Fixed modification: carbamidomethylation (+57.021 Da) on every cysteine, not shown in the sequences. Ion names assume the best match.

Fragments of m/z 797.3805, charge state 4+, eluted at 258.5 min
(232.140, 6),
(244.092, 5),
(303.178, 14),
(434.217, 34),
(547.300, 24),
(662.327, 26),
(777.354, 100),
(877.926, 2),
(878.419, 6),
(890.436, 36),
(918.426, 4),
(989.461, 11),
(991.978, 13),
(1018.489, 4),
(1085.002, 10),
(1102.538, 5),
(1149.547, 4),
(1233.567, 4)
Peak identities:
232.140: y2
244.092: internal DQ
303.178: y3
434.217: y4
547.300: y5
662.327: y6
777.354: y7
877.926: b15++
890.436: y8
918.426: b8
989.461: b9
991.978: b17++
1018.489: y9
1085.002: b19++
1102.538: b10
1233.567: b11
Ranked matches:
* DKLEAMTEALMKYETIDADQIDDIMAGR - 0.99
Modifications: none | Calculated mass: 3185.4931 Da | Mass error: -0.0 ppm | Matched intensity: 97% | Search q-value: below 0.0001 | Protein match: ATP-dependent zinc metalloprotease FtsH (ftsH, Q88DV1)

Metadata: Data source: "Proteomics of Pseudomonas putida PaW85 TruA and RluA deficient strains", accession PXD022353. The sample under study is from Pseudomonas putida KT2440. Recorded for this sample: strain: PaW85 (KT2440 isogenic); material: whole cells; genotype: rluA deletion; medium: M9 glucose + casamino acids; time: mid-log phase. Digest: trypsin. Instrument used: LTQ Orbitrap XL.